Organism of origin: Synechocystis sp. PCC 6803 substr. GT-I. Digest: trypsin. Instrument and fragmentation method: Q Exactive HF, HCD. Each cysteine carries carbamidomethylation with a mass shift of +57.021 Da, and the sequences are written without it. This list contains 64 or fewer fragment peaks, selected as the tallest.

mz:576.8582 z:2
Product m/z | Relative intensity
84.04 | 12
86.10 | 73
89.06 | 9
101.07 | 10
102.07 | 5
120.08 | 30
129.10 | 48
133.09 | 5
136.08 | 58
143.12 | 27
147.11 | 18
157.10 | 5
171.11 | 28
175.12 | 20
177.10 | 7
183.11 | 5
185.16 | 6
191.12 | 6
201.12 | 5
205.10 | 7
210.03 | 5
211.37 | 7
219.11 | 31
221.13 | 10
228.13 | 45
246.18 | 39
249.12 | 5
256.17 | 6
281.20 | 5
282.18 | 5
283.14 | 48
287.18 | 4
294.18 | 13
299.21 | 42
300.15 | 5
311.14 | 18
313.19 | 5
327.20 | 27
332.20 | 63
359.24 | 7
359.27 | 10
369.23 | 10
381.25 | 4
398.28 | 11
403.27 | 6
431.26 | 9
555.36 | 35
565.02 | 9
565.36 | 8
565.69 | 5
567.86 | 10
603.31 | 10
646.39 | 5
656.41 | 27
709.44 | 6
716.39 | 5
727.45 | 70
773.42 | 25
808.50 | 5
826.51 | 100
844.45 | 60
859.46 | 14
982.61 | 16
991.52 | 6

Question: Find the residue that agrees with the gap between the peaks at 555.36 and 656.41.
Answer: Here the gap is 101.05, a match for threonine (T) with its residue mass of 101.05.

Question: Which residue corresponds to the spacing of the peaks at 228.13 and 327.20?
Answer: The residue mass of valine (V) is 99.07, which matches the gap of 99.07.

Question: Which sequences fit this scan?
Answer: GLGVVATPGILR (0.99)

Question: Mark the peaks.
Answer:
826.51,y8
86.10,imm L/I
727.45,y7
228.13,b3
299.21,a4
555.36,y5
171.11,b2
143.12,a2
327.20,b4
656.41,y6
175.12,y1
982.61,y10
567.86,prec-18^2
709.44,y7-18
256.17,internal GVV
808.50,y8-18
381.25,internal PGIL
Likely also present: YFAGIEDALR [z=2] - b2 311.14, y3 359.24, y5 603.31, y6 716.39, y7 773.42, y8 844.45, y9 991.52